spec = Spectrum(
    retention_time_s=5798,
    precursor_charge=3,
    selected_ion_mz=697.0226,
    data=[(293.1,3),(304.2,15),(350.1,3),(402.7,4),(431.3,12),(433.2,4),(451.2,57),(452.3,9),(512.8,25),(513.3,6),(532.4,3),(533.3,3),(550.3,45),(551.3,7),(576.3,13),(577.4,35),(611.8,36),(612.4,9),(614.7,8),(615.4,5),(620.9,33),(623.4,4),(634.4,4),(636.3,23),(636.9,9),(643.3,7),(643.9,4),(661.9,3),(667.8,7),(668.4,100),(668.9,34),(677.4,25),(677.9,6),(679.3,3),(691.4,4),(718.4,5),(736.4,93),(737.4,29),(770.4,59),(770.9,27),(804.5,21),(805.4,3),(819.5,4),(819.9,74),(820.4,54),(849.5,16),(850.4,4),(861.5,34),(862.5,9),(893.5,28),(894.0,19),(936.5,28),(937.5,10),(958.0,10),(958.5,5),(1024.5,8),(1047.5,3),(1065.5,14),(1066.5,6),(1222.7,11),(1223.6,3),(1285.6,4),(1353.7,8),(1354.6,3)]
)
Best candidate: [+304.2071]-AAEDIGYESLWVFER
Reliability: near certain
Theoretical neutral mass: 2088.0489 Da; Precursor error: -1.4 ppm; Backbone bonds with an ion: 12 of 14; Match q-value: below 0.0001; Source protein: Hydride transferase 1 (KY5_1235, A0A291Q409); Organism: Streptomyces formicae
Peak annotations:
- 668.4: b10-H2O^2
- 736.4: y5
- 819.9: b12^2
- 770.4: b11^2
- 451.2: y3
- 550.3: y4
- 611.8: b9-H2O^2
- 577.4: b8^2
- 861.5: b6
- 620.9: b9^2
- 737.4: y5 iso1
- 893.5: b13^2
- 936.5: y7
- 677.4: b10^2
- 512.8: b7^2
- 804.5: b5
- 849.5: y6
- 304.2: y2
- 1065.5: y8
- 576.3: b3
- 431.3: b6^2
- 1222.7: b9-H2O
- 937.5: y7 iso1
- 958.0: b14^2
- 862.5: b6 iso1
- 452.3: y3 iso1
- 1353.7: b10
- 1024.5: b7
- 551.3: y4 iso1
- 643.3: y10^2
- 1066.5: y8 iso1
- 718.4: y5-H2O
- 691.4: b4
- 433.2: y3-H2O
- 850.4: y6 iso1
- 1285.6: y10
- 634.4: y10-H2O^2
- 1047.5: y8-H2O
- 1223.6: b9-H2O iso1
- 1354.6: b10 iso1
- 532.4: y4-H2O
- 805.4: b5 iso1

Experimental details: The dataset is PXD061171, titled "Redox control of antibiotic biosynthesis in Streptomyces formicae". Derived from Streptomyces formicae. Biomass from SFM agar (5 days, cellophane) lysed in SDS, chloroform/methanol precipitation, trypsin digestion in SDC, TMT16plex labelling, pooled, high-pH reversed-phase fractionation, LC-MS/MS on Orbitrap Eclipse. The peptides come from proteins digested with trypsin. Spectra were acquired by CID fragmentation; the instrument was Orbitrap Eclipse. Fragment tolerance: 0.5 m/z.